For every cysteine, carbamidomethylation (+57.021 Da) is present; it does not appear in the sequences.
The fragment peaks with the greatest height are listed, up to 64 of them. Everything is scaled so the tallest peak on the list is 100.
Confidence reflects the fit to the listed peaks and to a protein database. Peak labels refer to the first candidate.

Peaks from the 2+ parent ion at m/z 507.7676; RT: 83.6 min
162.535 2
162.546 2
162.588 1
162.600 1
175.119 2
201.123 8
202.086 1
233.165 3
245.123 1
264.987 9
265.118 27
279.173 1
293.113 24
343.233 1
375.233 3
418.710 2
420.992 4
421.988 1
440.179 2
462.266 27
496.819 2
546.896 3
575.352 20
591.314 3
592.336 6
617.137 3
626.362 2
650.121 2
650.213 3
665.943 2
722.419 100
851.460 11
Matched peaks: y1 175.119 | y3 375.233 | y4 462.266 | y5 575.352 | y6 722.419 | y7 851.460 | b2 293.113 | b3 440.179 | y2-NH3 245.123 | y5-H2O²⁺ 279.173 | a2 265.118 | IS internal 201.123
Shortlist:
* YEFISLSR | about even, 50%
* YEFLSLSR | about even, 50%

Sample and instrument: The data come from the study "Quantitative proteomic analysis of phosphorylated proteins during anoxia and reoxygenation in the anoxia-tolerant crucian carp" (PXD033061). The material is from Carassius carassius. Sample conditions: material: brain; extract: phosphopeptides (TiO2 enrichment). The protein sample was treated with trypsin for digestion. Mass spectrometer used: Q Exactive.